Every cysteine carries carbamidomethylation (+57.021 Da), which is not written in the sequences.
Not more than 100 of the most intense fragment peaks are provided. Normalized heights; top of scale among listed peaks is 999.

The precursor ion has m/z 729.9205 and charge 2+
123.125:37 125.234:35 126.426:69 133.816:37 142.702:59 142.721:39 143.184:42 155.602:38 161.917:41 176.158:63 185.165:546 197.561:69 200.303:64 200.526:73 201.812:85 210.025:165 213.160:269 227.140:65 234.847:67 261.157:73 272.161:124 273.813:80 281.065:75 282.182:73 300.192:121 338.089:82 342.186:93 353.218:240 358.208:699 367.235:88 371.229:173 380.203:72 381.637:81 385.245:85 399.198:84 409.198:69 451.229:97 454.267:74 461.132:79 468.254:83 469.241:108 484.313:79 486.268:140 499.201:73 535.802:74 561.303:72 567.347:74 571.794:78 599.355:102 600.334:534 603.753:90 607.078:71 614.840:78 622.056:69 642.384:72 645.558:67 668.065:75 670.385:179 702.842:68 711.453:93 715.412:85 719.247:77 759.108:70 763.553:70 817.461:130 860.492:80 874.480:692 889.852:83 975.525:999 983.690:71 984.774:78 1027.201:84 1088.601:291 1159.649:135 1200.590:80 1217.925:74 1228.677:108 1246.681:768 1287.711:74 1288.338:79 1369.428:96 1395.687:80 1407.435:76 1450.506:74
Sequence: LVSALTGFAIQPNK
How sure: 99%
Not ruled out: n/a
Mods: none; Precursor mass error: +1.5 ppm; Share of listed intensity explained: 58%; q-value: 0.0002; Organism: Dehalococcoides mccartyi; Observed mass: 1457.826 Da; Residues whose order the peaks leave open: L1-V2, N13-K14
Identified fragments:
185.165 → a2
213.160 → b2
261.157 → y2
272.161 → SAL internal
282.182 → b3-18
300.192 → b3
353.218 → b4-18
358.208 → y3
371.229 → b4
468.254 → y4-18
469.241 → y4-17
484.313 → b5
486.268 → y4
535.802 → y10-18^2+
567.347 → b6-18
599.355 → y5
614.840 → y12-18^2+
642.384 → b7
670.385 → y6
817.461 → y7
860.492 → b9
874.480 → y8
975.525 → y9
1088.601 → y10
1159.649 → y11
1228.677 → y12-18
1246.681 → y12

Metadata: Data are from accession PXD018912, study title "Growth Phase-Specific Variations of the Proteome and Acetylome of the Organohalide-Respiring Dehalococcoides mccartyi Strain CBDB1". This one is from Dehalococcoides mccartyi CBDB1. Sample conditions: strain: CBDB1; material: cells; medium: carbonate-buffered synthetic medium with acetate, hydrogen and 1,2,3-trichlorobenzene. The protein sample was treated with trypsin for digestion.